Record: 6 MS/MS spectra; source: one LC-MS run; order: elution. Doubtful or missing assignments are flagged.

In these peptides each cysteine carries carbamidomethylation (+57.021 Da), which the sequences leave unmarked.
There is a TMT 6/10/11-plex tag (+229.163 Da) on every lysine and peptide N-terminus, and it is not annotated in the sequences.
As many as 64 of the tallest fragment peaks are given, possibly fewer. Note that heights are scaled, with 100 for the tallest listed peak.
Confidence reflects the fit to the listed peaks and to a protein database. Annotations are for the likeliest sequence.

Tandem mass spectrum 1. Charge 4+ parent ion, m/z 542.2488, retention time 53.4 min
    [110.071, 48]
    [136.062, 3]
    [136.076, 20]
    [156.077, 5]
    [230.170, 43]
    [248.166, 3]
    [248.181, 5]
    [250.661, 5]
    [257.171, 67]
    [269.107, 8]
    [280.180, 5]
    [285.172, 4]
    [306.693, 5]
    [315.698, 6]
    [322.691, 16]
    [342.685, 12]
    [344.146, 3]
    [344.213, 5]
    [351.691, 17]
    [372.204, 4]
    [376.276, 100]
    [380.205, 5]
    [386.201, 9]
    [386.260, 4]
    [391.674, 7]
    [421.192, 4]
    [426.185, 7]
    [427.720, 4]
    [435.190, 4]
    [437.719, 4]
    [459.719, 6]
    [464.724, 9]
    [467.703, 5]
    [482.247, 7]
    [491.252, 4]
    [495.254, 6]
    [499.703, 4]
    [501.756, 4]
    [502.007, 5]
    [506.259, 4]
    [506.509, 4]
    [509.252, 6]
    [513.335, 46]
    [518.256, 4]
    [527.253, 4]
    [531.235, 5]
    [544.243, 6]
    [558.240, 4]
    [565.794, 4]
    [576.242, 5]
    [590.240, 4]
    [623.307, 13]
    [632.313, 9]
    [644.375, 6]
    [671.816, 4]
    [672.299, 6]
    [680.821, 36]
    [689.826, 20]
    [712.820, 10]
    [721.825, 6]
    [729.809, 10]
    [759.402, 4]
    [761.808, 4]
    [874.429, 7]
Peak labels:
* 376.28 = y1
* 513.34 = y2
* 257.17 = y2++
* 644.38 = y3
* 322.69 = y3++
* 759.40 = y4
* 380.21 = y4++
* 874.43 = y5
* 437.72 = y5++
* 344.21 = b1
* 250.66 = b2++
* 391.67 = b4++
* 435.19 = b5++
* 590.24 = b7++
* 761.81 = b10++
* 285.17 = b3-H3PO4++
* 342.69 = b4-H3PO4++
* 386.20 = b5-H3PO4++
* 426.19 = b5-H2O++
* 459.72 = b6-H3PO4++
* 499.70 = b6-H2O++
* 712.82 = b10-H3PO4++
* 269.11 = int MH
* 344.15 = int LDD
* 110.07 = Imm-H
* 136.08 = Imm-Y
* 230.17 = intact tag
Hits:
1) NRS(+79.97)DSM(+15.99)YLDDMHK 95%
PTMs: phosphorylation on S3 and oxidation on M6 | Species: Plasmodium falciparum | Precursor neutral mass: 2164.966 Da | Order not fixed by the main ion series: S3-D4, M6-Y7

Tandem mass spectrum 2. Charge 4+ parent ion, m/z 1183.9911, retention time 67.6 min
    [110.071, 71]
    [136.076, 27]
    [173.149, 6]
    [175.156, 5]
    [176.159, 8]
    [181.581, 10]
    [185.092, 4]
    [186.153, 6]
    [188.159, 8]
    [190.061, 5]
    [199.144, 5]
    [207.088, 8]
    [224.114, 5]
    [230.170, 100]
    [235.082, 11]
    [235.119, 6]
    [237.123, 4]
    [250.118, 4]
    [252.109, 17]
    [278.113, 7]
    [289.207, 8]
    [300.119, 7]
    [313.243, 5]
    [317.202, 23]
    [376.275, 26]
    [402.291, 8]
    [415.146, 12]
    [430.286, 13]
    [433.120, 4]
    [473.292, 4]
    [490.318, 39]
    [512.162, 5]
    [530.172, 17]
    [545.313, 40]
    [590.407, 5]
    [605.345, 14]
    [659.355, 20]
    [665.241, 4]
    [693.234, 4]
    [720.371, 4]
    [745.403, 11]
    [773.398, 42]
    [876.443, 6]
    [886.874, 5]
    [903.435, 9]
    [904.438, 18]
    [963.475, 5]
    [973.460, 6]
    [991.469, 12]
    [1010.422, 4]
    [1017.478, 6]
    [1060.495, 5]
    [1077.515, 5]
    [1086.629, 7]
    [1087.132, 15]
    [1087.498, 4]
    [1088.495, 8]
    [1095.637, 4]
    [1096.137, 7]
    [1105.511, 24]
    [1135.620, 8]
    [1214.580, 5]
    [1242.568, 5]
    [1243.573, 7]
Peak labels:
* 376.28 = y1
* 490.32 = y2
* 605.35 = y3
* 720.37 = y4
* 317.20 = b1
* 430.29 = b2
* 545.31 = b3
* 659.36 = b4
* 773.40 = b5
* 904.44 = b6
* 991.47 = b7
* 1105.51 = b8
* 1242.57 = b9
* 473.29 = y2-NH3
* 903.44 = y6-H3PO4
* 1017.48 = y7-H3PO4
* 973.46 = b7-H2O
* 1087.50 = b8-H2O
* 1088.50 = b8-NH3
* 289.21 = a1
* 402.29 = a2
* 745.40 = a5
* 876.44 = a6
* 963.48 = a7
* 1077.52 = a8
* 1214.58 = a9
* 185.09 = int PS
* 224.11 = int NH-CO
* 235.12 = int HP
* 250.12 = int YN-CO
* 252.11 = int NH
* 278.11 = int YN
* 300.12 = int PSD
* 415.15 = int PSDD
* 433.12 = int SDDD
* 530.17 = int PSDDD
* 693.23 = int PSDDDY
* 110.07 = Imm-H
* 136.08 = Imm-Y
* 230.17 = intact tag
* 1243.57 = b9 isotope
Hits:
1) SIDNNMSNHPSDDDYTYNYGNINHNENSYNS(+79.97)NDDNK 80%
Precursor neutral mass: 4731.935 Da

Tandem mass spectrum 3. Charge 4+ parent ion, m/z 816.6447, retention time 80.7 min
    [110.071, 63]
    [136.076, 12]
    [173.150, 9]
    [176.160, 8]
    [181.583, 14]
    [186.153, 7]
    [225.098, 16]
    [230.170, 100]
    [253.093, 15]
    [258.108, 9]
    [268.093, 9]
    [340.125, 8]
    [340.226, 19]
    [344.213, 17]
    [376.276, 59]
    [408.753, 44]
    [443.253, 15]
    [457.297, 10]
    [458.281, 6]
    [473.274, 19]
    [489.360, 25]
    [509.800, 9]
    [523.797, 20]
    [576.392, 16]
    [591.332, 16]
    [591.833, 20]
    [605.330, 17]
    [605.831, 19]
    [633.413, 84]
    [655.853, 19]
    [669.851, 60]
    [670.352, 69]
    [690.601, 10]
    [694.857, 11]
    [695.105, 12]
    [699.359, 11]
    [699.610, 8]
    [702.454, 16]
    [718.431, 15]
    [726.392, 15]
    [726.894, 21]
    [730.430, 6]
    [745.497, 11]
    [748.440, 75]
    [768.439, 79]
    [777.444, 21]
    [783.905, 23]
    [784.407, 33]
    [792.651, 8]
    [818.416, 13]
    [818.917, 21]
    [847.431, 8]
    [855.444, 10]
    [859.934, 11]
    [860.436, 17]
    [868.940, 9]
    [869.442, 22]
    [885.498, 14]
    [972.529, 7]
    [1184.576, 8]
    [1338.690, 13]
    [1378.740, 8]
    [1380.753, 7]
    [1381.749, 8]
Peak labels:
* 376.28 = y1
* 489.36 = y2
* 576.39 = y3
* 633.41 = y4
* 748.44 = y5
* 885.50 = y6
* 443.25 = y6++
* 972.53 = y7
* 344.21 = b1
* 408.75 = b3++
* 473.27 = b4++
* 523.80 = b5++
* 605.33 = b6++
* 1338.69 = b7
* 669.85 = b7++
* 726.39 = b8++
* 783.91 = b9++
* 730.43 = y5-H2O
* 1184.58 = y9-NH3
* 818.42 = b10-H3PO4++
* 868.94 = b11-H3PO4++
* 225.10 = int SH
* 253.09 = int HD
* 340.13 = int DSH
* 110.07 = Imm-H
* 136.08 = Imm-Y
* 230.17 = intact tag
* 605.83 = b6++ isotope
* 670.35 = b7++ isotope
* 726.89 = b8++ isotope
* 784.41 = b9++ isotope
* 818.92 = b10-H3PO4++ isotope
Hits:
1) NKDETYEIDS(+79.97)TVENDSHDGSLK 90%
2) NKDETYEIDST(+79.97)VENDSHDGSLK 5%
The site of the modification is ambiguous.
PTMs: phosphorylation on S10 | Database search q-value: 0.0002 | Species: Plasmodium falciparum | Precursor neutral mass: 3262.550 Da | Order not fixed by the main ion series: K2-D3, S10-D15

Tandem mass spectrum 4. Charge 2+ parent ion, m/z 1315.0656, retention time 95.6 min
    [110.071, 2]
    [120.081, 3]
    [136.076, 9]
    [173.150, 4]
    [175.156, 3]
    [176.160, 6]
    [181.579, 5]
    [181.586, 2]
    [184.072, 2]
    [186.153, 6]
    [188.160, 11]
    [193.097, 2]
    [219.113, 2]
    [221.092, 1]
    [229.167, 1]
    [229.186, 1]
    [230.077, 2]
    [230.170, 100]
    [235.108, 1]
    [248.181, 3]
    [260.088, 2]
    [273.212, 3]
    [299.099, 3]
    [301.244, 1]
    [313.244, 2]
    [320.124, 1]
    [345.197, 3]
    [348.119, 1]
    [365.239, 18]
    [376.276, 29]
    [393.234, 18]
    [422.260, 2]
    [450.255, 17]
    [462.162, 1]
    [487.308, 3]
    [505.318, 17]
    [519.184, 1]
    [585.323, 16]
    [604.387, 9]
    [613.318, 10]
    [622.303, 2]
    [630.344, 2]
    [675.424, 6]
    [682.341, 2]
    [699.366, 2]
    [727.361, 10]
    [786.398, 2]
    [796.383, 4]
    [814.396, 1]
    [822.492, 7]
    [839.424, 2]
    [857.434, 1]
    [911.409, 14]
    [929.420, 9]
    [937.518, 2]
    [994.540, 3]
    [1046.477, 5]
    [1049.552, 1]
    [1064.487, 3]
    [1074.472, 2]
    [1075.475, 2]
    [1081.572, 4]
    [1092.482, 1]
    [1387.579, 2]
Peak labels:
* 376.28 = y1
* 505.32 = y2
* 604.39 = y3
* 675.42 = y4
* 822.49 = y5
* 937.52 = y6
* 994.54 = y7
* 393.23 = b1
* 450.26 = b2
* 613.32 = b3
* 727.36 = b4
* 814.40 = b5
* 929.42 = b6
* 1092.48 = b7
* 487.31 = y2-H2O
* 796.38 = b5-H2O
* 911.41 = b6-H2O
* 1074.47 = b7-H2O
* 365.24 = a1
* 422.26 = a2
* 585.32 = a3
* 699.37 = a4
* 786.40 = a5
* 1064.49 = a7
* 193.10 = int GY-CO
* 219.11 = int FA
* 221.09 = int GY
* 230.08 = int ND
* 320.12 = int GDF
* 120.08 = Imm-F
* 136.08 = Imm-Y
* 230.17 = intact tag
* 1075.48 = b7-H2O isotope
Hits:
1) YGYNSDYM(+15.99)NDS(+79.97)GDFAVEK 75%
2) YGYNSDY(+79.97)M(+15.99)NDSGDFAVEK 15%
The site of the modification is ambiguous.
Species: Plasmodium falciparum | Precursor neutral mass: 2628.117 Da

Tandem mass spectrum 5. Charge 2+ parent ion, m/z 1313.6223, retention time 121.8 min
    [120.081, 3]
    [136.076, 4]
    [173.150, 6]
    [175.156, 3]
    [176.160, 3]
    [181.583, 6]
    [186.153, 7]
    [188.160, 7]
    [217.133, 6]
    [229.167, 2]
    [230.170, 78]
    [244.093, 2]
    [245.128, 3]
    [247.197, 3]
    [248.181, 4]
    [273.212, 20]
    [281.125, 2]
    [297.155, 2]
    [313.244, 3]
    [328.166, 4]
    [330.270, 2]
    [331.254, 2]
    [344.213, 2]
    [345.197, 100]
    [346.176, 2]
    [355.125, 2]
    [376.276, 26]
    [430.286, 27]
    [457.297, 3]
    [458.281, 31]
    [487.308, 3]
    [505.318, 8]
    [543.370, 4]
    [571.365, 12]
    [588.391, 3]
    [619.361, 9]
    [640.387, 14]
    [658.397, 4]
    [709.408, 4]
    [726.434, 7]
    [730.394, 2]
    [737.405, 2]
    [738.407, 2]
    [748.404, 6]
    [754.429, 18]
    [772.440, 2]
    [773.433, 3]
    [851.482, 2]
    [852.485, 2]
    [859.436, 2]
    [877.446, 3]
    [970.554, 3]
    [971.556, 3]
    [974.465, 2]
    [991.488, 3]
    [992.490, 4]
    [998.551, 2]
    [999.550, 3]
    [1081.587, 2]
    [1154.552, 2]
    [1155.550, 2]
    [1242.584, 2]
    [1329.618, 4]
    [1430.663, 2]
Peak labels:
* 376.28 = y1
* 505.32 = y2
* 619.36 = y3
* 748.40 = y4
* 877.45 = y5
* 991.49 = y6
* 1154.55 = y7
* 345.20 = b1
* 458.28 = b2
* 571.37 = b3
* 658.40 = b4
* 772.44 = b5
* 487.31 = y2-H2O
* 730.39 = y4-H2O
* 859.44 = y5-H2O
* 974.47 = y6-NH3
* 640.39 = b4-H2O
* 754.43 = b5-H2O
* 851.48 = b6-H2O
* 998.55 = b7-H2O
* 430.29 = a2
* 543.37 = a3
* 217.13 = int PF-CO
* 244.09 = int NE
* 245.13 = int PF
* 120.08 = Imm-F
* 136.08 = Imm-Y
* 230.17 = intact tag
* 852.49 = b6-H2O isotope
* 1155.55 = y7 isotope
Hits:
1) DILSNPFT(+79.97)TSSYNEENEK 25%
2) DILSNPFTT(+79.97)SSYNEENEK 20%
3) DILSNPFTTS(+79.97)SYNEENEK 20%
4) DILSNPFTTSS(+79.97)YNEENEK 20%
The site of the modification is ambiguous.
Species: Plasmodium falciparum | Precursor neutral mass: 2625.230 Da

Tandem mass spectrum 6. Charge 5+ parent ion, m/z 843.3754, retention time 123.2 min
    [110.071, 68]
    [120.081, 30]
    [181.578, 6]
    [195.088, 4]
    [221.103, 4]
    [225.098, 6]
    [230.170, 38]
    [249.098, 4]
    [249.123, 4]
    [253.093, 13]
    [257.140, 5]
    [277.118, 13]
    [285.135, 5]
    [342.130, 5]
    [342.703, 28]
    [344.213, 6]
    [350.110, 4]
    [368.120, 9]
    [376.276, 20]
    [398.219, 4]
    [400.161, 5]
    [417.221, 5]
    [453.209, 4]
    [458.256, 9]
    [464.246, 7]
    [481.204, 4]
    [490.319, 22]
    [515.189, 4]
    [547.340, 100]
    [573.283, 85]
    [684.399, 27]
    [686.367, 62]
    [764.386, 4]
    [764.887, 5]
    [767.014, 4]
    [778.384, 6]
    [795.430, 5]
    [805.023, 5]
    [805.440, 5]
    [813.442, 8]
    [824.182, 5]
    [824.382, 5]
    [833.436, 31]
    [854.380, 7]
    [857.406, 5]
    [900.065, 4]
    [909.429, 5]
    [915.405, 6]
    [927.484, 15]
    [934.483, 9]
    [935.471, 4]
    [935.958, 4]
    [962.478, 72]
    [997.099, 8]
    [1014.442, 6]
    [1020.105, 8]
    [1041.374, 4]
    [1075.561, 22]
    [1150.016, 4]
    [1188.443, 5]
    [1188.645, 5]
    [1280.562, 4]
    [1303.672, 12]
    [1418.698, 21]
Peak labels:
* 376.28 = y1
* 490.32 = y2
* 547.34 = y3
* 684.40 = y4
* 342.70 = y4++
* 813.44 = y5
* 927.48 = y6
* 464.25 = y6++
* 857.41 = y13++
* 344.21 = b1
* 458.26 = b2
* 573.28 = b3
* 686.37 = b4
* 833.44 = b5
* 962.48 = b6
* 1075.56 = b7
* 1188.65 = b8
* 1303.67 = b9
* 1418.70 = b10
* 778.38 = b11++
* 909.43 = b13++
* 795.43 = y5-H2O
* 398.22 = y5-H2O++
* 1280.56 = y20-H3PO4++
* 805.44 = a5
* 934.48 = a6
* 195.09 = int HG
* 225.10 = int DH-CO
* 249.12 = int FE-CO
* 253.09 = int DH
* 257.14 = int HF-CO
* 277.12 = int FE
* 285.14 = int HF
* 342.13 = int PED
* 368.12 = int DDH
* 400.16 = int DHF
* 481.20 = int LDDH
* 515.19 = int DDHF
* 110.07 = Imm-H
* 120.08 = Imm-F
* 230.17 = intact tag
Hits:
1) NNDIFEILDDHFDEDS(+79.97)DRPEDMNSINEHGNK 95%
2) NNDIFEILDDHFDEDSDRPEDMNS(+79.97)INEHGNK 5%
The site of the modification is ambiguous.
PTMs: phosphorylation on S16 | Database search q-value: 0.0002 | Species: Plasmodium falciparum | Precursor neutral mass: 4211.841 Da | Order not fixed by the main ion series: F12-D13, E14-R18, P19-I25

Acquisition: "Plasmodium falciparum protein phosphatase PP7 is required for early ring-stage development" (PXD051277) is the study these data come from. Sample origin: Plasmodium falciparum 3D7. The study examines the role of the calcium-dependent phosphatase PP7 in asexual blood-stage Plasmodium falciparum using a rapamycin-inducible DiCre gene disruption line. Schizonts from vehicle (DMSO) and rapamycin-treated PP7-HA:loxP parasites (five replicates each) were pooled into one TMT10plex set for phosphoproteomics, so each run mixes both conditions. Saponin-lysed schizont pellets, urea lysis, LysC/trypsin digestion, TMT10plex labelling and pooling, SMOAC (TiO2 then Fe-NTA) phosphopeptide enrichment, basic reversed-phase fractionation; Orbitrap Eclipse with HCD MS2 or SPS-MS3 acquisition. Conditions of this sample: strain: 3D7 DiCre PP7-HA:loxP; material: schizonts (saponin-lysed parasite pellet); medium: RPMI 1640 with Albumax II in human erythrocytes; extract: SMOAC phosphopeptide enrichment, basic reversed-phase fractionation; tmt channels: vehicle (DMSO) vs rapamycin-induced PP7 disruption, 5 each; fraction: fraction 4. Digestion protease: trypsin. Spectra were acquired by HCD fragmentation; the instrument was Orbitrap Eclipse.